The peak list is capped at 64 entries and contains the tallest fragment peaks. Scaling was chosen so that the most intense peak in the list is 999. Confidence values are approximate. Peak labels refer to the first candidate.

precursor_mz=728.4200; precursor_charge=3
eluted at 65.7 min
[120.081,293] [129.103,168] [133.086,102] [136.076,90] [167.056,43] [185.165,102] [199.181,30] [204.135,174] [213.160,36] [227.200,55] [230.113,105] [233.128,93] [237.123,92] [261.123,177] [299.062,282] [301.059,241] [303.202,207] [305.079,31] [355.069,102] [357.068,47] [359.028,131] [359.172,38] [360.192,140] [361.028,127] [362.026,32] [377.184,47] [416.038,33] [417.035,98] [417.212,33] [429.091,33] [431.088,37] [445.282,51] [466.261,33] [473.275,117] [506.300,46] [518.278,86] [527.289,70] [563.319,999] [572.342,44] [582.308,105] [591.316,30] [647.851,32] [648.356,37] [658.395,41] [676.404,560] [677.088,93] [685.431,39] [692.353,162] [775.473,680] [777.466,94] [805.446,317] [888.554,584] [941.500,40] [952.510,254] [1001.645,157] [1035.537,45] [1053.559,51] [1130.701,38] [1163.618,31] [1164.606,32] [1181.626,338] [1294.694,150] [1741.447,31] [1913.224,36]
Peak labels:
204.135 → y2
303.202 → y3
466.261 → y4
676.404 → y6
775.473 → y7
888.554 → y8
1001.645 → y9
506.300 → b4
563.319 → b5
692.353 → b6
805.446 → b7
952.510 → b8
1053.559 → b9
527.289 → b9++
1181.626 → b10
591.316 → b10++
1294.694 → b11
647.851 → b11++
129.103 → y1-H2O
1035.537 → b9-H2O
518.278 → b9-H2O++
1163.618 → b10-H2O
1164.606 → b10-NH3
582.308 → b10-H2O++
185.165 → int LV-CO
213.160 → int LV
230.113 → int TQ
233.128 → int PY-CO
261.123 → int PY
359.172 → int FTQ-H2O
360.192 → int PYV
377.184 → int FTQ
417.212 → int PYVG
473.275 → int VLPY
120.081 → Imm-F
136.076 → Imm-Y
648.356 → b11++ iso1
Best match: KTYIGEIFTQILVLPYVGK isolated at M+1 (90%)
PTMs: none
Chemical formula: C106H168N22O27
Calculated monoisotopic mass: 2181.2449 Da
Explained intensity: 77%
Bond coverage: 13 of 18
From protein: Serpin B6 (SERPINB6, P35237)
Position in protein: 208-226
Residues the ladder does not order: K1-I4, L14-P15, G18-K19

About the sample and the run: The sample is from Homo sapiens. Protein digestion was performed with trypsin. Peptide fragmentation: HCD.